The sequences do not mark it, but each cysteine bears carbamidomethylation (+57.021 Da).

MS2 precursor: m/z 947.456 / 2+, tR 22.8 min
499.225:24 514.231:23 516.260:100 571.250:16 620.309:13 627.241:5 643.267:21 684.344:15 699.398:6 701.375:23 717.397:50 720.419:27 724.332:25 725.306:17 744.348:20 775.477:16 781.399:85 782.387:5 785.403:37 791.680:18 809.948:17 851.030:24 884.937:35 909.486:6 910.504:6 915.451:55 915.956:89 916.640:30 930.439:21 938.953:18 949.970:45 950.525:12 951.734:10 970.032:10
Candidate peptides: {"(+42.01)-SNNGLDVQDKPPAPPM(+15.99)R": "90%"}
Mods: acetylation on the N-terminus and oxidation on M16
Share of listed intensity explained: 55%
Bond coverage: 5 of 16
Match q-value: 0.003
Stretches of unproven order: S1-D6, V7-D9, P12-A13, P14-R17
What each peak is: [(499.23, "y4-NH3"), (516.26, "y4"), (643.27, "b6"), (684.34, "y6"), (717.40, "y7-CH4SO"), (724.33, "b7-H2O"), (725.31, "b7-NH3"), (781.40, "y7"), (909.49, "y8"), (915.45, "precursor-CH4SO 2+"), (915.96, "precursor-CH4SO 2+ 13C"), (938.95, "precursor-NH3 2+")]

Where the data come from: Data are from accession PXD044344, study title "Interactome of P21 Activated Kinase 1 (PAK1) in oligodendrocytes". Taxon: Rattus norvegicus. The sample was digested using trypsin. Data were collected on timsTOF Pro.